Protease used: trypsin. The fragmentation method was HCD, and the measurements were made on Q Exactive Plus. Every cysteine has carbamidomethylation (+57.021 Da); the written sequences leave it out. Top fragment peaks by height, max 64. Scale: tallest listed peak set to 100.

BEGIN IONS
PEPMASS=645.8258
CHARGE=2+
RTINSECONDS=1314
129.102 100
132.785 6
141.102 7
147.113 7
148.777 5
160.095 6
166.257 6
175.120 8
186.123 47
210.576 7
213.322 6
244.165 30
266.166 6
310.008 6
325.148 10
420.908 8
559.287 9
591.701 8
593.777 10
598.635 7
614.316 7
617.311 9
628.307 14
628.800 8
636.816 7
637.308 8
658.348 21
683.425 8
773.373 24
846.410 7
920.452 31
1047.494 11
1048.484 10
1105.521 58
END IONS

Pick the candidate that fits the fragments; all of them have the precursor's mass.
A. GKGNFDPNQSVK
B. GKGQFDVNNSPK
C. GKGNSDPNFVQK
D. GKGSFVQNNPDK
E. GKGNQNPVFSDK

Answer: B, GKGQFDVNNSPK. Count the b and y ions that match: 4 for A, 11 for B, 4 for C, 4 for D and 4 for E.

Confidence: 0.99
Fragment annotation: {"y1-H2O+": 129.102, "y1+": 147.113, "b2+": 186.123, "y2+": 244.165, "y5+": 559.287, "y11++": 617.311, "p-H2O++": 636.816, "p-NH3++": 637.308, "y6+": 658.348, "y7+": 773.373, "b8+": 846.410, "y8+": 920.452, "b10+": 1047.494, "y10+": 1105.521}